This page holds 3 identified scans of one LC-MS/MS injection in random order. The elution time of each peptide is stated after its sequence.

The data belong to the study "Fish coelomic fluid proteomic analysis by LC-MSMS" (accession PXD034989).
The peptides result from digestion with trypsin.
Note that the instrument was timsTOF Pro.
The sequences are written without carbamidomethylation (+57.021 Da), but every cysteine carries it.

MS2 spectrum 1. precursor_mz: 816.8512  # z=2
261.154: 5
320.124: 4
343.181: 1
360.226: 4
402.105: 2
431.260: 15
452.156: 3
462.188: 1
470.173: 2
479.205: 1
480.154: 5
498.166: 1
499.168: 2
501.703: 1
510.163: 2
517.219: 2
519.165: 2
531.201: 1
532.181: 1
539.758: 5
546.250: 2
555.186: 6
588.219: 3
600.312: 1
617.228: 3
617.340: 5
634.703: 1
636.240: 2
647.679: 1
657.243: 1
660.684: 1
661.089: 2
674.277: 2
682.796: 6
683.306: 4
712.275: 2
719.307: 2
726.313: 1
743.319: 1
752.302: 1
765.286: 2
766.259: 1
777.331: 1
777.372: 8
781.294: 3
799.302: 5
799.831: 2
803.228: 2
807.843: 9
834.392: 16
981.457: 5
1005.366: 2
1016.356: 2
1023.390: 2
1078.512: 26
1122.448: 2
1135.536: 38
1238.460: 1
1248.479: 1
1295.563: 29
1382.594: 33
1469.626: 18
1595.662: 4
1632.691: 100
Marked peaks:
y2	261.154
b3-H2O	320.124
y3	360.226
y4	431.260
a4	470.173
b4-H2O	480.154
b4	498.166
int CWAV	517.219
y9²⁺	539.758
b5	555.186
y5-NH3	600.312
y5	617.340
y12-H2O²⁺	682.796
y13-H2O²⁺	726.313
y6	777.372
b7-H2O	781.294
b7	799.302
parent-H2O²⁺	807.843
y7	834.392
y8	981.457
b9	1016.356
y9	1078.512
y10	1135.536
y11	1295.563
y12	1382.594
y13	1469.626
parent	1632.691
Interpretation: YSSCGPFGCWAVNK, probability 99%
Eluted at 58.4 min

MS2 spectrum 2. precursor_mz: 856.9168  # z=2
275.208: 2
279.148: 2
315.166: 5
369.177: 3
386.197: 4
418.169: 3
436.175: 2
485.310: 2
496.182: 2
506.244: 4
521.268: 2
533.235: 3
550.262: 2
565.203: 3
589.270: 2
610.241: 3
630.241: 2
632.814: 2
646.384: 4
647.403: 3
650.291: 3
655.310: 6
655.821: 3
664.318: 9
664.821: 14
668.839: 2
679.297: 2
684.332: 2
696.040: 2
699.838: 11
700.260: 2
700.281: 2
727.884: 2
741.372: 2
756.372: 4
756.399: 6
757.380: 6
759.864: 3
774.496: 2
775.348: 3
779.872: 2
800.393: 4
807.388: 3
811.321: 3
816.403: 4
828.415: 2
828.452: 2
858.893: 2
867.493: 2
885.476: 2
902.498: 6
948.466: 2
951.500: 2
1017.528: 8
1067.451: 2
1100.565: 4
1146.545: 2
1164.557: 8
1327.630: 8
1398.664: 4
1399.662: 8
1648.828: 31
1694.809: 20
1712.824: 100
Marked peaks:
y2	275.208
b3	315.166
b4-NH3	369.177
b4	386.197
y4-NH3	485.310
y6	646.384
y11-H2O²⁺	655.310
y11²⁺	664.318
y11²⁺ isotope	664.821
y12²⁺	699.838
y13²⁺	756.372
b14-NH3²⁺	775.348
b7	811.321
y8-NH3	885.476
y8	902.498
y9	1017.528
b9	1067.451
y10-CH4SO	1100.565
y10-H2O	1146.545
y10	1164.557
y11	1327.630
y12	1398.664
parent	1712.824
Interpretation: NSIAYM[Oxidation]DQQSGNLKK, probability 99%
Eluted at 14.5 min

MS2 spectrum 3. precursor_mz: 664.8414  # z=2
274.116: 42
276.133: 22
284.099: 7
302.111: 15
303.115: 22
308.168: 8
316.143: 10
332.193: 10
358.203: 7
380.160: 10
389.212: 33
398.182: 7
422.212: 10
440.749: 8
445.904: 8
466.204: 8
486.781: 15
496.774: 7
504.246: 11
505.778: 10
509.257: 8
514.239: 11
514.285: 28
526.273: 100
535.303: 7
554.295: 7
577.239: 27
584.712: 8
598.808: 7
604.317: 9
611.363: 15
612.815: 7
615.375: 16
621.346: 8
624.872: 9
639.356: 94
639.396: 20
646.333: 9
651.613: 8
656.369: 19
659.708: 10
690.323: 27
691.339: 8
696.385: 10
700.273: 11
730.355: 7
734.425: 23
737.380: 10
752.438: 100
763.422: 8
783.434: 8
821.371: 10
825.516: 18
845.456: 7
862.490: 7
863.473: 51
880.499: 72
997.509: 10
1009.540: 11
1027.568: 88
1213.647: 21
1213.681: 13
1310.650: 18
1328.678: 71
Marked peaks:
a2	274.116
int FQ	276.133
b2-H2O	284.099
b2	302.111
y3	332.193
y4	389.212
int LHGN	422.212
y8²⁺	440.749
y9-NH3²⁺	505.778
y9²⁺	514.285
y5	526.273
b4	577.239
y10-NH3²⁺	598.808
y6	639.356
b5	690.323
y7	752.438
y8-NH3	863.473
y8	880.499
y9	1027.568
y10	1213.647
parent	1328.678
Interpretation: DWFQLLHGNAK, probability 99%
Eluted at 68.2 min